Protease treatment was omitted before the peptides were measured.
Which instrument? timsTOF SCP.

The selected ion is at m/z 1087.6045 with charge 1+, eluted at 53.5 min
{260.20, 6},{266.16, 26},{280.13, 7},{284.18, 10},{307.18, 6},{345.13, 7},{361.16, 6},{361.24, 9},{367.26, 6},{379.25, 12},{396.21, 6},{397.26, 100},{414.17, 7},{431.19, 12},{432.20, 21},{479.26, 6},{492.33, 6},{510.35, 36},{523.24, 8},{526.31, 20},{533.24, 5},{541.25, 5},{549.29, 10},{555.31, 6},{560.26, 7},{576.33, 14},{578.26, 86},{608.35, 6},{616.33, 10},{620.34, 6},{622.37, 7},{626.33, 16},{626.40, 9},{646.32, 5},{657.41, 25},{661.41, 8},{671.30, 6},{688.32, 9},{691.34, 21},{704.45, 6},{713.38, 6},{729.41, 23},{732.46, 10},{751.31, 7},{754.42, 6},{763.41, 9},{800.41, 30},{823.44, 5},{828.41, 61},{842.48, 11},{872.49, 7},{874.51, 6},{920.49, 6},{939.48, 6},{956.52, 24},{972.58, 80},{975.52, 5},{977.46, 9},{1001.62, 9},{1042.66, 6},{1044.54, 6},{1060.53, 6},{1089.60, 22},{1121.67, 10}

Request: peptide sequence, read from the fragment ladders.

The uncharged mass of the precursor at m/z 1087.6045 (1+) is 1086.597 Da.

y series, read from the C-terminus, starting from water plus a proton (19.018):
y2 260.20: +241.18 = a gap consistent with K + L/I
y3 397.26: +137.06 = H
y4 510.35: +113.09 = L/I
y5 657.41: +147.06 = F
y 972.58: +315.17 = a gap (residues unknown)
How far from the last y ion to MH+? 115.02 = D

b series (read from the N-terminus; start 1.007, a proton):
b 431.19: +430.18 = a gap (residues unknown)
b 578.26: +147.07 = F
b 691.34: +113.08 = L/I
b 828.41: +137.07 = H
b 956.52: +128.11 = K
From the last b ion up to MH+ less water: 113.07 = L/I

Partial sequence: D{315.17}FLHKL. L is written for L/I.

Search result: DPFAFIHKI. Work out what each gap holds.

315.17: PFA, 315.158 by calculation
Total: 1086.586 Da calculated, 1086.597 Da from the precursor.

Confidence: firm
Peaks accounted for: y2 260.20 | y3 397.26 | y4 510.35 | y5 657.41 | y8 972.58 | b4 431.19 | b5 578.26 | b6 691.34 | b7 828.41 | b8 956.52 | y3-H2O 379.25 | y4-H2O 492.33 | b5-H2O 560.26 | b8-NH3 939.48 | a7 800.41 | int HK 266.16 | int FAFI 479.26 | int FIHK 526.31 | int PFAFIH 713.38